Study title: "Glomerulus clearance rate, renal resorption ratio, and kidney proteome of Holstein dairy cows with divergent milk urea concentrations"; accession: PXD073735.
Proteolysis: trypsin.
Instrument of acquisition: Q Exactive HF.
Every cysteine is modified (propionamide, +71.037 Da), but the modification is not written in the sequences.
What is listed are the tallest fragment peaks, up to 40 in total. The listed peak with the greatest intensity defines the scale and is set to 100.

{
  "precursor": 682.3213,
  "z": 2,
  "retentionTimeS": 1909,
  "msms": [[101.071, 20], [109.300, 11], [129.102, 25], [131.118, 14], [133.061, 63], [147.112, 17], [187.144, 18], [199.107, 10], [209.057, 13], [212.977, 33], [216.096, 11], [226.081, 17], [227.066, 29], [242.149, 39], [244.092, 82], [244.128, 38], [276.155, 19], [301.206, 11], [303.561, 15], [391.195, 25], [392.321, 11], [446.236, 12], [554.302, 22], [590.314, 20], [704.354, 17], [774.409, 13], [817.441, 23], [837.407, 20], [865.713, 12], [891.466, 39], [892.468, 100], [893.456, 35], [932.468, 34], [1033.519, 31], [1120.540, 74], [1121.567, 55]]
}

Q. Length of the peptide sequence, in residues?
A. Peptide length = 12 residues.

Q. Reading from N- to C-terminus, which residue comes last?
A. Lysine (K)

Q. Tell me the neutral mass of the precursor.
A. From (m/z − 1.00728) × 2 we get 1362.628 Da.

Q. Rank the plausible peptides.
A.
#1 DQSTDLNNSLEK | 99%

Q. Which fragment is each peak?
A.
147.112: y1
276.155: y2
590.314: y5
704.354: y6
817.441: y7
932.468: y8
1033.519: y9
1120.540: y10
244.092: b2
129.102: y1-H2O
226.081: b2-H2O
227.066: b2-NH3
216.096: a2
101.071: immonium Q

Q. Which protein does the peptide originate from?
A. Golgin B1 (GOLGB1, A0AAA9SMB5), residues 2329 to 2340.